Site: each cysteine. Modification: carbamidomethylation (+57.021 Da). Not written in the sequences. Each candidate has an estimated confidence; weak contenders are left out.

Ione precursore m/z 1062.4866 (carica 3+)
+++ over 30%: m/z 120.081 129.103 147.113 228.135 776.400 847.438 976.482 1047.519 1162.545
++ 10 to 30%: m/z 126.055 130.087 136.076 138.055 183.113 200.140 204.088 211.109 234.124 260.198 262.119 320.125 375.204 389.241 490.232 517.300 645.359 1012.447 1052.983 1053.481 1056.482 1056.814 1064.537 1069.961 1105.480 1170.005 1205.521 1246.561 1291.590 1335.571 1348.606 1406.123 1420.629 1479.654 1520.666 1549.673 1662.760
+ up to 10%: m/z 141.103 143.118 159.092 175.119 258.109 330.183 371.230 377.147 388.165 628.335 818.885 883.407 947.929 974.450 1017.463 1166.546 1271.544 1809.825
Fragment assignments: 147.113 y1 | 260.198 y2 | 389.241 y3 | 517.300 y4 | 645.359 y5 | 776.400 y6 | 847.438 y7 | 976.482 y8 | 1047.519 y9 | 1162.545 y10 | 1291.590 y11 | 1420.629 y12 | 1549.673 y13 | 1662.760 y14 | 1809.825 y15 | 1017.463 y17^2+ | 1052.983 y18^2+ | 1166.546 y20^2+ | 1246.561 y21^2+ | 1348.606 y23^2+ | 1406.123 y24^2+ | 1479.654 y25^2+ | 228.135 b2 | 375.204 b3 | 490.232 b4 | 818.885 b14^2+ | 883.407 b15^2+ | 947.929 b16^2+ | 1012.447 b17^2+ | 1069.961 b18^2+ | 1105.480 b19^2+ | 1170.005 b20^2+ | 1205.521 b21^2+ | 129.103 y1-H2O | 130.087 y1-NH3 | 371.230 y3-H2O | 628.335 y5-NH3 | 211.109 b2-NH3 | 200.140 a2 | 1056.482 precursor-H2O^3+ | 1056.814 precursor-NH3^3+ | 234.124 NF-CO internal | 258.109 QE internal | 262.119 NF internal | 320.125 FDG internal | 377.147 NFD internal | 388.165 CNI internal | 120.081 imm(F) | 1053.481 y18^2+ M+1
Interpretation: INFDGFCNIASHFLEEEDAEAMQQELK - 99%
Monoisotopic mass: 3184.4118 Da | Explained intensity: 83% | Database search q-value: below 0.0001 | Protein match: Troponin C 25D (732982, Q1HPU3) | Residues: 63-89 | Protein's organism: Bombyx mori | Order not shown by the fragments: I1-N2, G5-F6, N8-I9, S11-H12

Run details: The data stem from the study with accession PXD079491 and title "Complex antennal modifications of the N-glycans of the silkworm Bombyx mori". The sample was prepared from Bombyx mori. Proteins were cut into peptides with trypsin. The peptide ions were fragmented by HCD; the mass spectrometer was Q Exactive HF.